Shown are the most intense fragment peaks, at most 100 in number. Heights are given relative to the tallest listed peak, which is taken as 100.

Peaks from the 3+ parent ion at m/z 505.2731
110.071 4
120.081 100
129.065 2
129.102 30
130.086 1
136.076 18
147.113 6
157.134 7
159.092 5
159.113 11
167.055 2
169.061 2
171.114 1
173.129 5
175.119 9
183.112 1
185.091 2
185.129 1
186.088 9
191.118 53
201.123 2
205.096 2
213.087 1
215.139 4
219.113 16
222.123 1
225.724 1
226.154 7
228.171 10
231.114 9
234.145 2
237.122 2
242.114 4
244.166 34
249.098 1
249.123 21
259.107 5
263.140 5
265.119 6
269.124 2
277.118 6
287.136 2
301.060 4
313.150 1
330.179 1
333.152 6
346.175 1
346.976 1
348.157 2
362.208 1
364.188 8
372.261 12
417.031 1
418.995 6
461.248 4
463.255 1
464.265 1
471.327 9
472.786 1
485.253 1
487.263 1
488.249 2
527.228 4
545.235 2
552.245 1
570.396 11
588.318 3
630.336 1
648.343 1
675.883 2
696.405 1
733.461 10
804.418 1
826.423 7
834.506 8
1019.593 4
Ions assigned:
- 120.08: imm F
- 191.12: a2
- 244.17: y2
- 129.10: y1-18
- 249.12: internal-FE-28
- 136.08: imm Y
- 219.11: b2
- 372.26: y3
- 570.40: y5
- 228.17: internal-VK
- 733.46: y6
- 186.09: internal-GQ
- 471.33: y4
- 834.51: y7
- 364.19: internal-TYV
- 226.15: y2-18
- 265.12: internal-TY
- 147.11: y1
- 277.12: internal-FE
- 263.14: internal-YV
- 259.11: internal-FE-18
- 1019.59: y9
- 287.14: internal-GQT
- 269.12: internal-GQT-18
- 205.10: internal-FG
- 237.12: internal-TY-28
- 348.16: b3
- 130.09: y1-17
- 362.21: internal-YVV
- 552.25: b5
- 463.26: internal-TYVV
- 346.18: internal-TYV-18
- 472.79: y8-18^2
Peptide call: AFEFGQTYVVKPK (99%)
PTMs: none | Formula: C73H108N16O19 | Calculated mass: 1512.7977 Da | Share of listed intensity explained: 76% | Cleavages seen: 11 of 12 | Source protein: Phospholipase/carboxylesterase/thioesterase domain-containing protein (A0A3Q7J2K6) | Species: Solanum lycopersicum | Order not fixed by the main ion series: A1-F2

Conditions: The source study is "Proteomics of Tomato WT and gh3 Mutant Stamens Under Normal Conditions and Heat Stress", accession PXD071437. organism=Solanum lycopersicum. Conditions of this sample: strain: Micro-Tom; material: stamens from 10 mm floral buds. The proteins underwent trypsin digestion. Instrument for these spectra: Q Exactive.